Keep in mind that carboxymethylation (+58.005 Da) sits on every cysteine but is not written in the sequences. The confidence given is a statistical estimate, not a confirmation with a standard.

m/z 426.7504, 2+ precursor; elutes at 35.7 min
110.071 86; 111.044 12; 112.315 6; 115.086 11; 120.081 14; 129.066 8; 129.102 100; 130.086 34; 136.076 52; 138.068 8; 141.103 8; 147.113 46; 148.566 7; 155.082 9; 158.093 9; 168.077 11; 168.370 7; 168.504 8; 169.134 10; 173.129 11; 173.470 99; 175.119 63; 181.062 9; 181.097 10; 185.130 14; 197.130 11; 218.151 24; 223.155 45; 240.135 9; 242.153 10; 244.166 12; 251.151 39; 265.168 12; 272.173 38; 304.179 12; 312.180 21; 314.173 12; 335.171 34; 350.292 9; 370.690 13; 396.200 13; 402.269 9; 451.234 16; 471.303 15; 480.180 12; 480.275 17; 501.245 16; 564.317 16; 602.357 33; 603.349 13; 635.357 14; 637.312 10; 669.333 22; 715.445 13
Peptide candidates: {"HLAELAAK": "99%"}
Monoisotopic mass: 851.4865 Da
Matched intensity: 43%
Protein match: Protein shisa-9 (SHISA9, B4DS77)
Residues: 312-319
Organism: Homo sapiens
Residues the ladder does not order: A3-E4
Explained peaks:
110.071 86 (immonium H); 111.044 12 (none); 112.315 6 (none); 115.086 11 (none); 120.081 14 (none); 129.066 8 (none); 129.102 100 (y1-H2O); 130.086 34 (y1-NH3); 136.076 52 (none); 138.068 8 (none); 141.103 8 (none); 147.113 46 (y1); 148.566 7 (none); 155.082 9 (none); 158.093 9 (none); 168.077 11 (none); 168.370 7 (none); 168.504 8 (none); 169.134 10 (none); 173.129 11 (none); 173.470 99 (none); 175.119 63 (none); 181.062 9 (none); 181.097 10 (none); 185.130 14 (none); 197.130 11 (none); 218.151 24 (y2); 223.155 45 (a2); 240.135 9 (none); 242.153 10 (none); 244.166 12 (none); 251.151 39 (b2); 265.168 12 (none); 272.173 38 (none); 304.179 12 (b3-H2O); 312.180 21 (none); 314.173 12 (internal LAE); 335.171 34 (none); 350.292 9 (none); 370.690 13 (none); 396.200 13 (none); 402.269 9 (y4); 451.234 16 (b4); 471.303 15 (none); 480.180 12 (none); 480.275 17 (none); 501.245 16 (none); 564.317 16 (b5); 602.357 33 (y6); 603.349 13 (none); 635.357 14 (b6); 637.312 10 (none); 669.333 22 (none); 715.445 13 (y7)

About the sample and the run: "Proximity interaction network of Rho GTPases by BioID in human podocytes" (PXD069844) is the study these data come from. Sampled organism(s): Homo sapiens. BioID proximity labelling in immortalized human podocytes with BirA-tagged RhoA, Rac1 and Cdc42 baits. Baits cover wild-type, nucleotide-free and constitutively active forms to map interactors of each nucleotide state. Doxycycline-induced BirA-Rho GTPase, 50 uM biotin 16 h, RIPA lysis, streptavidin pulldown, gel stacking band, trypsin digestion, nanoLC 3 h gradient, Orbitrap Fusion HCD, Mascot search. Recorded for this sample: material: immortalized podocytes, streptavidin pulldown; treatment: BioID bait Rac1; genotype: nucleotide-free mutant. Enzymatic digestion was performed using trypsin. MS used: Orbitrap Fusion.